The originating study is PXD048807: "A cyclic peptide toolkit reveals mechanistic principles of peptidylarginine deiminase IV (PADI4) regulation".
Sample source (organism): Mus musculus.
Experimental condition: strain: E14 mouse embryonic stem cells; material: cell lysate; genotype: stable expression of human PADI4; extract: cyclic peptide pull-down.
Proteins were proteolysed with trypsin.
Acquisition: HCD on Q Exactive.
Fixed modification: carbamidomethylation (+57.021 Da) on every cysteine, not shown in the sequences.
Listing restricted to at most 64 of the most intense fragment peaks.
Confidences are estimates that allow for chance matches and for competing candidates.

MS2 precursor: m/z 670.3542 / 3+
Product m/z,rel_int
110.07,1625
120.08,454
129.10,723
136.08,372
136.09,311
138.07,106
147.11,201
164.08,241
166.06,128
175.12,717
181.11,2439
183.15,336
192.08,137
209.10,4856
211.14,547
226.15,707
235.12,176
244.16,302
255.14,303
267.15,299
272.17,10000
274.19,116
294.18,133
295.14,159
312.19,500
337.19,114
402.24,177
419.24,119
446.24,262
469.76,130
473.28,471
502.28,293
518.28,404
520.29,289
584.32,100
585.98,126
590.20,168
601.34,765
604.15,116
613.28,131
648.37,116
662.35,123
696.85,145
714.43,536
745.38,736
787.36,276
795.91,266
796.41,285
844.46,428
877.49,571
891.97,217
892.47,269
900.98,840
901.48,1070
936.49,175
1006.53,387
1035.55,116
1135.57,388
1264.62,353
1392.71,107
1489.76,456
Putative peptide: HAPLTPKEEEYLQAQVR (99%)
PTMs: none; Intensity explained: 57%; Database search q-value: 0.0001; Measured neutral mass: 2008.041 Da
Labelled peaks: 209.10 -> b(2)+ | 181.11 -> a(2)+ | 110.07 -> immonium H | 901.48 -> y(15)++ isotope | 900.98 -> y(15)++ | 601.34 -> y(5)+ | 745.38 -> y(12)++ | 175.12 -> y(1)+ | 226.15 -> int(PK) | 877.49 -> y(7)+ | 211.14 -> int(PL) | 714.43 -> y(6)+ | 312.19 -> int(PLT) | 473.28 -> y(4)+ | 1489.76 -> y(12)+ | 1135.57 -> y(9)+ | 1006.53 -> y(8)+ | 136.08 -> immonium Y | 1264.62 -> y(10)+ | 183.15 -> int(PL-CO) | 502.28 -> b(5)-H2O+ | 520.29 -> b(5)+ | 796.41 -> y(13)++ isotope | 892.47 -> y(15)-H2O++ isotope | 795.91 -> y(13)++ | 891.97 -> y(15)-H2O++ | 402.24 -> y(3)+ | 936.49 -> y(16)++ | 696.85 -> y(11)++ | 294.18 -> int(PLT-H2O) | 613.28 -> int(PKEEE) | 419.24 -> b(4)+ | 274.19 -> y(2)+ | 1392.71 -> y(11)+ | 584.32 -> y(5)-NH3+